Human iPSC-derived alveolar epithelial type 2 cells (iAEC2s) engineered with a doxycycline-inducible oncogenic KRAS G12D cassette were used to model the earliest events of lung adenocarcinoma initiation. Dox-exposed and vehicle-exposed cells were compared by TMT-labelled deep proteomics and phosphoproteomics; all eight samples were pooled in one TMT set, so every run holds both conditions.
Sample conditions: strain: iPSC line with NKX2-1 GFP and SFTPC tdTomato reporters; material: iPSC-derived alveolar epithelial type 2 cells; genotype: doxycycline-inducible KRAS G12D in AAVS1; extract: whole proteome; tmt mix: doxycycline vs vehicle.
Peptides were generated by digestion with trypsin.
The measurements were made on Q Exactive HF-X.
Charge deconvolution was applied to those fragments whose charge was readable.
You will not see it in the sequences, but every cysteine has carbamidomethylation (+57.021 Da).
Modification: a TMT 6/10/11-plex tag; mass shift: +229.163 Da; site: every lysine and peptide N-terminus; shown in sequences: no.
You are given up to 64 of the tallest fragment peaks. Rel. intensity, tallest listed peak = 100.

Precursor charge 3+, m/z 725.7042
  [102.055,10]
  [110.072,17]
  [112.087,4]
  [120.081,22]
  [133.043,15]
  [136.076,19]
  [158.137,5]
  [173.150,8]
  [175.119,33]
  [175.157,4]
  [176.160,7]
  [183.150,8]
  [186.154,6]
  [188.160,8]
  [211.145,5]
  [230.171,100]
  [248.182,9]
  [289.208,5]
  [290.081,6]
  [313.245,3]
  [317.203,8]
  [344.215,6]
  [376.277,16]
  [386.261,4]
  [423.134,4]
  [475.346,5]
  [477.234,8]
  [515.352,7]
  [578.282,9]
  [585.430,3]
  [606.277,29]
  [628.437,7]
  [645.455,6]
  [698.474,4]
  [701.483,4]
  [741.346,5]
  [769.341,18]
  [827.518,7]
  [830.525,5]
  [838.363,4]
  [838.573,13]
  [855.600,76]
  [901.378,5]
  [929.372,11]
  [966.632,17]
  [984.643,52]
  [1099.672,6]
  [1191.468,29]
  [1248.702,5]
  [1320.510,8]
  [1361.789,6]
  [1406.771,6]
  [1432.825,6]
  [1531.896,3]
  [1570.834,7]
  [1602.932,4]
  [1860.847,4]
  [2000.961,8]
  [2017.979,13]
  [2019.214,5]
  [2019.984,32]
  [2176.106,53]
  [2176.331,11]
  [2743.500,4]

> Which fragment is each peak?
102.055 is imm E; 112.087 is imm R-NH3; 120.081 is imm F; 133.043 is imm C(cam); 136.076 is imm Y; 175.119 is y1; 183.150 is int PL-CO; 211.145 is int PL; 230.171 is whole tag; 289.208 is a1; 290.081 is int CE; 317.203 is b1; 423.134 is int CFD; 477.234 is b2; 515.352 is y2-NH3; 578.282 is a3; 606.277 is b3; 628.437 is y3-NH3; 741.346 is a4; 769.341 is b4; 838.573 is y5-NH3; 855.600 is y5; 901.378 is a5; 929.372 is b5; 966.632 is y6-H2O; 984.643 is y6; 1099.672 is y7; 1191.468 is b7; 1320.510 is b8; 1406.771 is y9

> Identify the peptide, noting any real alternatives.
SCEYCFDEPLLKR (prob. 99%)

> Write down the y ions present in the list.
y1, y5, y6, y7 and y9.

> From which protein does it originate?
Serine/threonine-protein kinase Chk2 (CHEK2, O96017), residues 120 to 132.